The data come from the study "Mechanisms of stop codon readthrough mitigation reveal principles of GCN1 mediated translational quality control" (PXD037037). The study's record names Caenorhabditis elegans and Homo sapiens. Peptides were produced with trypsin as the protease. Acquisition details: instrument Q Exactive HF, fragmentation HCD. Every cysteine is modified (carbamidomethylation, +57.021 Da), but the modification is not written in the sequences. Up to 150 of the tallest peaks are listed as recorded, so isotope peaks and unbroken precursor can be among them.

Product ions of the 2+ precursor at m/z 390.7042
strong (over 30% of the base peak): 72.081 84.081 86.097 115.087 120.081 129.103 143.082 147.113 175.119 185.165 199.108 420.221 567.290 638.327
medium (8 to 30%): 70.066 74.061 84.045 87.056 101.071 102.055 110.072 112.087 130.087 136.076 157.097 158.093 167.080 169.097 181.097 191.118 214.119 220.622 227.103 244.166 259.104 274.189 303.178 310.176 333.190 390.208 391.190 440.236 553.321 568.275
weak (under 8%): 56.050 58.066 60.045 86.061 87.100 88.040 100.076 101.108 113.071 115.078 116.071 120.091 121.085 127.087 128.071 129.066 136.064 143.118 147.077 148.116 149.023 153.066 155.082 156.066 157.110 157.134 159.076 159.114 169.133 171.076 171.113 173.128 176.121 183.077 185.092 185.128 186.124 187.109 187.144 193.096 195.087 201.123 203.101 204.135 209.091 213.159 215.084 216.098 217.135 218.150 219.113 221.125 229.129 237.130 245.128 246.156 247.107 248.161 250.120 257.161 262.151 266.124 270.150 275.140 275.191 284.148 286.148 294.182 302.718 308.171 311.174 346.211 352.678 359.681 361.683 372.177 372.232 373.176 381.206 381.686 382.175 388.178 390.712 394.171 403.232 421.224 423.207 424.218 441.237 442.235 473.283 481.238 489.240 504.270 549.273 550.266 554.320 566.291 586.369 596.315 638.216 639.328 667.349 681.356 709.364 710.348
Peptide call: AAAFSSAR, confident, 99%
Chemical formula: C33H53N11O11
Theoretical neutral mass: 779.3926 Da
Precursor mass error: +1.6 ppm
Backbone bonds with an ion: 7 of 7
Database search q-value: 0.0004
Taxon: Caenorhabditis elegans
Order not fixed by the main ion series: none
Peaks accounted for: 120.081 -> Imm-F, 143.082 -> b2, 115.087 -> a2, 175.119 -> y1, 420.221 -> y4, 567.290 -> y5, 638.327 -> y6, 214.119 -> b3, 158.093 -> y1-NH3, 112.087 -> Imm-R-NH3, 333.190 -> y3, 639.328 -> y6 13C, 121.085 -> Imm-F 13C, 60.045 -> Imm-S, 284.148 -> y5++, 229.129 -> y2-NH3, 549.273 -> y5-H2O, 550.266 -> y5-NH3, 709.364 -> y7, 157.110 -> y1-H2O, 275.140 -> y5-H2O++, 186.124 -> a3, 246.156 -> y2, 176.121 -> y1 13C, 421.224 -> y4 13C